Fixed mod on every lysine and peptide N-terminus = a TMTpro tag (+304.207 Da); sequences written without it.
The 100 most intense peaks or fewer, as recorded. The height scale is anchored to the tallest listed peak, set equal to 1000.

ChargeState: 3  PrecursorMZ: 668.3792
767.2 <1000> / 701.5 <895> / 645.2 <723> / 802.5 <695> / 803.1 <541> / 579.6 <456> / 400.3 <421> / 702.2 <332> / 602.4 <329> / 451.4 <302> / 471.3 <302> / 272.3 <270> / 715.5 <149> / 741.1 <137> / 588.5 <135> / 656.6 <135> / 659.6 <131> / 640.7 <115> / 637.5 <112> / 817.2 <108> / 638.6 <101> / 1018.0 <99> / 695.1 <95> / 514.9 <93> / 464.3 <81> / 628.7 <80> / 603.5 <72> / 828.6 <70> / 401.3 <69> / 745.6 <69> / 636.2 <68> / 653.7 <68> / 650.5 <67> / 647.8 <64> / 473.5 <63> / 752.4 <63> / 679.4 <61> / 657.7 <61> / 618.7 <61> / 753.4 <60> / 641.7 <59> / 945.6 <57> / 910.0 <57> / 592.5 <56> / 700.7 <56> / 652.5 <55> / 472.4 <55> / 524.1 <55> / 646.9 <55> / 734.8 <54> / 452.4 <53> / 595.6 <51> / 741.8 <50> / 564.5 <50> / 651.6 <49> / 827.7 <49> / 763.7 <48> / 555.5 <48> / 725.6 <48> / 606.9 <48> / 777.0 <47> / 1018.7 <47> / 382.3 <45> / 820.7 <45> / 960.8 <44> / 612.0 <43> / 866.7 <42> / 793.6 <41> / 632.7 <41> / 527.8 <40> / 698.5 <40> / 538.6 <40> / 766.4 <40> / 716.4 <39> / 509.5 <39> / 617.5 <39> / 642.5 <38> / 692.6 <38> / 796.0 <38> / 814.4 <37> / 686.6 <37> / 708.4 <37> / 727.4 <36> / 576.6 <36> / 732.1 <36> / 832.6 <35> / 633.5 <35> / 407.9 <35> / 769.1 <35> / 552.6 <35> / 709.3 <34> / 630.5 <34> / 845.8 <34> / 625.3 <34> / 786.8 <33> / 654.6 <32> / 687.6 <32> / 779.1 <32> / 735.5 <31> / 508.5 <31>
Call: QALQSLTELLMAQPR
How sure: 90%
Elemental formula: C81[13C]7H152N22[15N]2O26S
Calculated monoisotopic mass: 2002.1206 Da
Precursor error: -2.4 ppm
Intensity explained: 53%
Taxon: Homo sapiens
Matched peaks:
272.3: y2
400.3: y3
401.3: y3 13C
471.3: y4
472.4: y4 13C
514.9: b7-H2O++
579.6: b8-H2O++
588.5: b8++
602.4: y5
603.5: y5 13C
617.5: b3
645.2: b9++
701.5: b10++
715.5: y6
716.4: y6 13C
745.6: b4
767.2: b11++
802.5: b12++
828.6: y7
832.6: b5
945.6: b6

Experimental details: The sample material stems from Homo sapiens. Recorded for this sample: strain: HEK293T; material: cultured cells; extract: AHA-labelled newly synthesized proteins, streptavidin enrichment. Digestion enzyme: trypsin. Fragmentation was carried out by CID, with Orbitrap Fusion Lumos as the instrument. Fragment m/z values are accurate only to about 0.5.